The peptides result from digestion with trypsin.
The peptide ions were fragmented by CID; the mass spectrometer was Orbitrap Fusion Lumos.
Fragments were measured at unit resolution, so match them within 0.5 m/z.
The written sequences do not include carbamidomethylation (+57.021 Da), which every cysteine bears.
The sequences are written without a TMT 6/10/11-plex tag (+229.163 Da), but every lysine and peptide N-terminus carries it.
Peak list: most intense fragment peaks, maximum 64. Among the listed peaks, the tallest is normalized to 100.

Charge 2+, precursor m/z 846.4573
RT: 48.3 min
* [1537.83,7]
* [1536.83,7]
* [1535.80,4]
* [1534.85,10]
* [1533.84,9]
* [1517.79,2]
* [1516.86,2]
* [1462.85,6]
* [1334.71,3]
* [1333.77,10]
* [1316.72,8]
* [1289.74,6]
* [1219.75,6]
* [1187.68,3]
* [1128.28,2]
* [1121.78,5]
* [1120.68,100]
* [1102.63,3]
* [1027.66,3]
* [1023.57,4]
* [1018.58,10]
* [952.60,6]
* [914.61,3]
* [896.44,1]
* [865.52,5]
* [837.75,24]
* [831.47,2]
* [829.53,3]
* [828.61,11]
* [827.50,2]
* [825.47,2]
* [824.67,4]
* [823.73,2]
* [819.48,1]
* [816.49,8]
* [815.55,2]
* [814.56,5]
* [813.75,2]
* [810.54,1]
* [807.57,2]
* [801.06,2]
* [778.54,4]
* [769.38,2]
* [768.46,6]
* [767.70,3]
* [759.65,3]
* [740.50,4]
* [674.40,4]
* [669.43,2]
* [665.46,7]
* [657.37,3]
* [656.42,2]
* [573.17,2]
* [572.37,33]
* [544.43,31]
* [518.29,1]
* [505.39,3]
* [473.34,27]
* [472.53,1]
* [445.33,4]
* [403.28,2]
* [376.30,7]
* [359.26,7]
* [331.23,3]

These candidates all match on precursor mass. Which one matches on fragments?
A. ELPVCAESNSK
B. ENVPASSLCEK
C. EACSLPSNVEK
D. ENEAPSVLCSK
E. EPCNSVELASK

Candidate B: ENVPASSLCEK. A count of matched b and y ions gives 6 for A, 20 for B, 8 for C, 6 for D and 4 for E.

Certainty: 99%
Fragment assignments:
331.23 → a1
359.26 → b1
376.30 → y1
445.33 → a2
473.34 → b2
505.39 → y2
544.43 → a3
572.37 → b3
665.46 → y3
669.43 → b4
740.50 → b5
778.54 → y4
810.54 → b6-NH3
827.50 → b6
837.75 → prec-H2O^2
865.52 → y5
914.61 → b7
952.60 → y6
1023.57 → y7
1027.66 → b8
1102.63 → y8-H2O
1120.68 → y8
1121.78 → y8 13C
1187.68 → b9
1219.75 → y9
1316.72 → b10
1333.77 → y10
1334.71 → y10 13C